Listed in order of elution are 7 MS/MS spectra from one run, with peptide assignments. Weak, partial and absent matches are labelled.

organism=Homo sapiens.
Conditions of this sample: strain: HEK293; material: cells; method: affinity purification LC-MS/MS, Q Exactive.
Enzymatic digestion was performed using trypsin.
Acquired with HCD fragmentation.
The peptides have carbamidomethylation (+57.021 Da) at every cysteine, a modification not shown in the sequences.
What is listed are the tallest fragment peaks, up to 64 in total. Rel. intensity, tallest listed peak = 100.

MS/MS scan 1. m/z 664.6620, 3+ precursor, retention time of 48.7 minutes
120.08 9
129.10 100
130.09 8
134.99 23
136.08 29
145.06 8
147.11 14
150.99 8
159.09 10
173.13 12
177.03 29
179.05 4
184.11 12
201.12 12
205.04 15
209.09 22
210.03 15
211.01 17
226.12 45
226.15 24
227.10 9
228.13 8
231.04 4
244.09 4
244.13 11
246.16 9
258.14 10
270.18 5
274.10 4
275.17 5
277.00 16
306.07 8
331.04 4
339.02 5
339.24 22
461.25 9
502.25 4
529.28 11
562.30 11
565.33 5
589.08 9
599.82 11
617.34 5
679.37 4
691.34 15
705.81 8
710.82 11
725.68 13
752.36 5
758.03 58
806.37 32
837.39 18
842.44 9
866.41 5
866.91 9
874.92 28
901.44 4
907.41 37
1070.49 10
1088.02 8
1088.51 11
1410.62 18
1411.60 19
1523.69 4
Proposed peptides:
1. DKPKLPENYTDETWQK | 0.99
Explained intensity: 49%
Organism: Homo sapiens
Fragment matches:
129.10 y(1)-H2O
130.09 y(1)-NH3
136.08 immonium Y
147.11 y(1)
159.09 immonium W
226.12 b(2)-H2O
227.10 b(2)-NH3
244.13 b(2)
258.14 y(2)-NH3
275.17 y(2)
339.24 int. PKL
461.25 y(3)
562.30 y(4)
565.33 b(5)-NH3
679.37 int. PKLPEN
691.34 y(5)
705.81 y(11) 2+
806.37 y(6)
866.41 y(14)-NH3 2+
866.91 y(14)-NH3 2+ iso1
874.92 y(14) 2+
907.41 y(7)
1070.49 y(8)
1410.62 y(11)
1523.69 y(12)

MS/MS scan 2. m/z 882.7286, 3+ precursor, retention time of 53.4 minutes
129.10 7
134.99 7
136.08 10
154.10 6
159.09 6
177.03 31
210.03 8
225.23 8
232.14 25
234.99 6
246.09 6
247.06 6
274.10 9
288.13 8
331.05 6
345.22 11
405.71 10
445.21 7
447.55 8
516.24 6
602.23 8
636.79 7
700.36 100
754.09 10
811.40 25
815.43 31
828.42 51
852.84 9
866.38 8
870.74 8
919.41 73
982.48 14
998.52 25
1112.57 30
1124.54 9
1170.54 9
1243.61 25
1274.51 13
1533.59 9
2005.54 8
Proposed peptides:
1. DNQHQGSYSEGAQMNGIQPEEIGR at M+1 | 0.90
Explained intensity: 55%
Organism: Homo sapiens
Fragment matches:
136.08 immonium Y
232.14 y(2)
246.09 int. MN
274.10 int. SEG
345.22 y(3)
405.71 y(7)-H2O 2+
602.23 b(11) 2+
700.36 y(6)
811.40 y(7)-NH3
828.42 y(7)
852.84 b(16) 2+
998.52 y(9)
1112.57 y(10)
1243.61 y(11)
1274.51 b(12)
1533.59 b(14)

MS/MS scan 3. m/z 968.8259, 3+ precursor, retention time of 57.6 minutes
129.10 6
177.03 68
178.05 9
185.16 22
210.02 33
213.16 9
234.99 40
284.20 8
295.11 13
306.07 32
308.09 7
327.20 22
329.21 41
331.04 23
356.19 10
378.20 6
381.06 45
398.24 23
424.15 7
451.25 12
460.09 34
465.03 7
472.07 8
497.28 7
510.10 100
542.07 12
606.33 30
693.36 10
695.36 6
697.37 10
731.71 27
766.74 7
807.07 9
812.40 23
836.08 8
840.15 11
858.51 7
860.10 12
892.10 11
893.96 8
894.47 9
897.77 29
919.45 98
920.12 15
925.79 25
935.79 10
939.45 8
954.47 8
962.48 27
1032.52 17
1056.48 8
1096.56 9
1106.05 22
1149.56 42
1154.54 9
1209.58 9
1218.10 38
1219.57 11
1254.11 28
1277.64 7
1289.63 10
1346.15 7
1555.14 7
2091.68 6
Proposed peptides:
1. VINAAHSFYNGTTTLPISDEDRTPRK at M+1 | 0.90
Explained intensity: 31%
Organism: Homo sapiens
Fragment matches:
129.10 y(1)-H2O
185.16 a(2)
213.16 b(2)
327.20 b(3)
329.21 y(5) 2+
378.20 y(6)-NH3 2+
398.24 b(4)
451.25 y(7) 2+
606.33 b(6)
693.36 b(7)
893.96 y(16) 2+
897.77 y(24) 3+
962.48 precursor-H2O 3+
1032.52 y(18) 2+
1106.05 y(19) 2+
1149.56 y(20) 2+
1209.58 y(21)-NH3 2+
1218.10 y(21) 2+
1346.15 y(24) 2+

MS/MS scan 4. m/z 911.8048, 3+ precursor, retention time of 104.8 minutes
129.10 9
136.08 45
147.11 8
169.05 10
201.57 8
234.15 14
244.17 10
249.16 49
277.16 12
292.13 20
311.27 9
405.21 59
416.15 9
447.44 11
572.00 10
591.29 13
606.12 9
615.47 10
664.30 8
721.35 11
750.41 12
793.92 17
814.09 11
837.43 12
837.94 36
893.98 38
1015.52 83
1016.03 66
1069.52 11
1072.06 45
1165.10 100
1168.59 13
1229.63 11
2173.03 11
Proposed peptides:
1. IYQWINELSSPETRENALLELSK | 0.90
Explained intensity: 67%
Organism: Homo sapiens
Fragment matches:
129.10 y(1)-H2O
136.08 immonium Y
147.11 y(1)
234.15 y(2)
249.16 a(2)
277.16 b(2)
292.13 int. YQ
405.21 b(3)
591.29 b(4)
750.41 y(13) 2+
793.92 y(14) 2+
837.43 y(15) 2+
893.98 y(16) 2+
1015.52 y(18) 2+
1072.06 y(19) 2+
1165.10 y(20) 2+

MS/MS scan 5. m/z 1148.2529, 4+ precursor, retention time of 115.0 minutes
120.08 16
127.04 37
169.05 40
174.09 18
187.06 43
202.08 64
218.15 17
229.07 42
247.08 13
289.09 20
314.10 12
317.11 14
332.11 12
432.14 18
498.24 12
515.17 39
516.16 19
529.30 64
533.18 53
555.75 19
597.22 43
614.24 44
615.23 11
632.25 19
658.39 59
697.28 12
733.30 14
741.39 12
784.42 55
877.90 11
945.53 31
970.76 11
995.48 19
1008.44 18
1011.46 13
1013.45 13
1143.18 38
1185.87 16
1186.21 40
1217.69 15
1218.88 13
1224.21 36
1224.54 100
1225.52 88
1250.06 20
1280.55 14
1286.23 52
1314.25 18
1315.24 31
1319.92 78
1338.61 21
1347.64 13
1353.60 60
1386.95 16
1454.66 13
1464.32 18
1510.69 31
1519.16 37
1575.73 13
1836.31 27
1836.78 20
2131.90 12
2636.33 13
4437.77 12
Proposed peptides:
1. NSDDTVTWDEYNIQ(deam)MYDRVIDFDENTALDDAEEESFRK | 0.55
2. NSDDTVTWDEYNIQMYDRVIDFDENTALDDAEEESFRK at M+1 | 0.25
3. NSDDTVTWDEYNIQMYDRVIDFDEN(deam)TALDDAEEESFRK | 0.05
Organism: Homo sapiens
Fragment matches (top candidate):
120.08 immonium F
174.09 a(2)
202.08 b(2)
314.10 int. DDT-H2O
317.11 b(3)
332.11 int. DDT
432.14 b(4)
498.24 y(8) 2+
515.17 b(5)-H2O
516.16 b(5)-NH3
533.18 b(5)
555.75 y(9) 2+
614.24 b(6)-H2O
615.23 b(6)-NH3
632.25 b(6)
733.30 b(7)
995.48 y(8)
1008.44 y(17) 2+
1143.18 y(28) 3+
1186.21 y(29) 3+
1224.54 y(30) 3+
1225.52 y(10)
1250.06 y(21) 2+
1338.61 y(11)
1386.95 y(34) 3+
1454.66 y(24) 2+
1510.69 y(13)
1519.16 y(25) 2+
1575.73 y(26) 2+
1836.31 y(30) 2+

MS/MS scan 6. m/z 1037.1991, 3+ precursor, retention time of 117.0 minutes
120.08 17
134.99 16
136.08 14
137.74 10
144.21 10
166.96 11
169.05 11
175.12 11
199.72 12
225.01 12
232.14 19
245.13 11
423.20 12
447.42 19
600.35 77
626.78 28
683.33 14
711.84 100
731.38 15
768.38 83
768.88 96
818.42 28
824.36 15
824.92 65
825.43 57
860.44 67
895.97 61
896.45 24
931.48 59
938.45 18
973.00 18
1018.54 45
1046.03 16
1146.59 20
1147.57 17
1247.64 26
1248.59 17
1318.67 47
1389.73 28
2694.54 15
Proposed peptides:
1. DSQGHGRDLSAAGIGLLAAATQSLSMPASLGR at M+1 | 0.90
Explained intensity: 70%
Organism: Homo sapiens
Fragment matches:
175.12 y(1)
232.14 y(2)
600.35 y(6)
626.78 b(13) 2+
683.33 b(14) 2+
711.84 b(15) 2+
731.38 y(7)
768.38 b(16) 2+
768.88 b(16) 2+ iso1
818.42 y(8)
824.92 b(17) 2+
860.44 b(18) 2+
895.97 b(19) 2+
973.00 b(21)-H2O 2+
1018.54 y(10)
1046.03 b(22) 2+
1146.59 y(11)
1247.64 y(12)
1318.67 y(13)
1389.73 y(14)

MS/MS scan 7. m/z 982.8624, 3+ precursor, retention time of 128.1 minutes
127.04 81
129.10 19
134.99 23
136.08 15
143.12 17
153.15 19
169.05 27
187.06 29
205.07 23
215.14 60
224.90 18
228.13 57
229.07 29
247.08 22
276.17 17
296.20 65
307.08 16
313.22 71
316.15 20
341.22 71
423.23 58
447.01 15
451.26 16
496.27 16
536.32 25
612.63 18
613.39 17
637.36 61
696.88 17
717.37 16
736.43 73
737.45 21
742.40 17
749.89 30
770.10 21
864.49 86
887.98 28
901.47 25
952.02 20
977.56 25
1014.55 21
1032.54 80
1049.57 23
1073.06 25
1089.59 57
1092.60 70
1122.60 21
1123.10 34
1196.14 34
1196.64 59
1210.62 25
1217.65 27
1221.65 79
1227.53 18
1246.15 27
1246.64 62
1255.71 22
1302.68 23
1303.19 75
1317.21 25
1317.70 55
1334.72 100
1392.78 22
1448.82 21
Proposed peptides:
1. LTVAENEAETKLQAILEDIQVTLFTR at M+1 | 0.80
2. LTVAEN(deam)EAETKLQAILEDIQVTLFTR | 0.05
3. LTVAENEAETKLQ(deam)AILEDIQVTLFTR | 0.05
Organism: Homo sapiens
Fragment matches (top candidate):
215.14 b(2)
228.13 int. QV
276.17 y(2)
296.20 b(3)-H2O
341.22 int. IQV
423.23 y(3)
496.27 b(5)-H2O
536.32 y(4)
637.36 y(5)
736.43 y(6)
749.89 b(14) 2+
864.49 y(7)
977.56 y(8)
1032.54 b(19)-H2O 2+
1092.60 y(9)
1196.64 b(22)-H2O 2+
1221.65 y(10)
1317.70 y(11)-NH3
1334.72 y(11)